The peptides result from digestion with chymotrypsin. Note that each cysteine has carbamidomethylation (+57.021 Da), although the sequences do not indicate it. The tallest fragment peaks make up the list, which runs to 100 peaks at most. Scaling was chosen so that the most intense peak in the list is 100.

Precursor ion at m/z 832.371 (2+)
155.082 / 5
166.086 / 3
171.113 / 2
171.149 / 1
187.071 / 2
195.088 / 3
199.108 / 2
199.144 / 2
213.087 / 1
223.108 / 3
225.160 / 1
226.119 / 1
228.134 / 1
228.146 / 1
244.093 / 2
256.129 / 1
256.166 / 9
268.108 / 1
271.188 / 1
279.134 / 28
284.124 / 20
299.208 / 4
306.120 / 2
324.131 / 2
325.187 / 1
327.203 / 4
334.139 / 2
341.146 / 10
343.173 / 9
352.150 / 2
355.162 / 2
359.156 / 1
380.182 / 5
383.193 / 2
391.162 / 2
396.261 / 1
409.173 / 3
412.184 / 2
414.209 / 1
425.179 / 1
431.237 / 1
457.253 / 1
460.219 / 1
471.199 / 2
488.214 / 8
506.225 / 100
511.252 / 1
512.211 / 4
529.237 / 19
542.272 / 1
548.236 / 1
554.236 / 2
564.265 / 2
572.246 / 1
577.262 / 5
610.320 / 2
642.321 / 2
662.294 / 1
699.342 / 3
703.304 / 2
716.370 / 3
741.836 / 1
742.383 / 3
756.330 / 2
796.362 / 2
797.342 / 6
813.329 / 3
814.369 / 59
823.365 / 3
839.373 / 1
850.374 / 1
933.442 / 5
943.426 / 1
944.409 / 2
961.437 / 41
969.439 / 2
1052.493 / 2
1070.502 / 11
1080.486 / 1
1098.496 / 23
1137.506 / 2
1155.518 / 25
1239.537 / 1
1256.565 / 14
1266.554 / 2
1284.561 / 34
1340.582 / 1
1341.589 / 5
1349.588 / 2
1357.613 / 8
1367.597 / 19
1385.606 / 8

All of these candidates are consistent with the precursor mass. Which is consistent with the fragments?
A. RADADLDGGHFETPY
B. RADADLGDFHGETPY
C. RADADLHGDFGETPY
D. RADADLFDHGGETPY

Option B.

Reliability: 0.99
Explained peaks:
171.113	int. LG
187.071	int. AD
195.088	int. HG
199.108	int. TP
228.146	b2
279.134	y2
306.120	int. HGE-H2O
324.131	int. HGE
343.173	b3
380.182	y3
414.209	b4
425.179	int. HGET
471.199	int. FHGE
512.211	b5-NH3
529.237	b5
548.236	y5-H2O
642.321	b6
699.342	b7
703.304	y6
741.836	b14²⁺
796.362	b8-H2O
797.342	b8-NH3
814.369	b8
823.365	precursor-H2O²⁺
850.374	y7
933.442	a9
943.426	b9-H2O
944.409	b9-NH3
961.437	b9
1070.502	a10
1080.486	b10-H2O
1098.496	b10
1137.506	b11-H2O
1155.518	b11
1256.565	a12
1266.554	b12-H2O
1284.561	b12
1357.613	a13
1367.597	b13-H2O
1385.606	b13